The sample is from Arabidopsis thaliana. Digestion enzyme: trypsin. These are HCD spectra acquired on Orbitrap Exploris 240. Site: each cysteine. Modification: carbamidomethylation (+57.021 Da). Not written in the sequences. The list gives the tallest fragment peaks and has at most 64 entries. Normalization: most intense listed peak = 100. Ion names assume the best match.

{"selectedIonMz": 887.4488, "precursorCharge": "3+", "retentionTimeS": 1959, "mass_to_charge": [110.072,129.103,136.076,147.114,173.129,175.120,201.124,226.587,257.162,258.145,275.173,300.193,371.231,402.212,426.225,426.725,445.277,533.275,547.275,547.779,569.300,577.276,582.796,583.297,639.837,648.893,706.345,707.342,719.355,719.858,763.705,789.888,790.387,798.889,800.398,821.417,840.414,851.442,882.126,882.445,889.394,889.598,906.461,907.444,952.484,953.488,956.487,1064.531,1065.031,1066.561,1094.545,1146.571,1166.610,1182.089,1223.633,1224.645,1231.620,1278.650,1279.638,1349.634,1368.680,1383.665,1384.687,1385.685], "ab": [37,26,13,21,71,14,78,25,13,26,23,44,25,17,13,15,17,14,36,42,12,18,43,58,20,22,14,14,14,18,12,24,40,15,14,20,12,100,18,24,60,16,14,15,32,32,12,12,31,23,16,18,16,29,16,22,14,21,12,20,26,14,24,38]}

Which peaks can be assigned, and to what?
[(110.07, "immonium H"), (129.10, "y1-H2O"), (136.08, "immonium Y"), (147.11, "y1"), (173.13, "a2"), (201.12, "b2"), (257.16, "y2-H2O"), (258.15, "y2-NH3"), (275.17, "y2"), (300.19, "b3"), (371.23, "b4"), (426.23, "y8^2"), (445.28, "y4"), (547.28, "b10^2"), (547.78, "b10^2 iso1"), (577.28, "int. PGHDAV"), (582.80, "b11^2"), (583.30, "b11^2 iso1"), (719.36, "b13^2"), (719.86, "b13^2 iso1"), (800.40, "b7"), (851.44, "y8"), (952.48, "y9"), (953.49, "y9 iso1"), (956.49, "b9"), (1146.57, "b11-H2O"), (1166.61, "y11"), (1223.63, "y12"), (1224.65, "y12 iso1"), (1278.65, "y24-NH3^2"), (1383.67, "y13")]

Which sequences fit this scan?
SLVAYHEVGHAICGTLTPGHDAVQK (confidence 99%)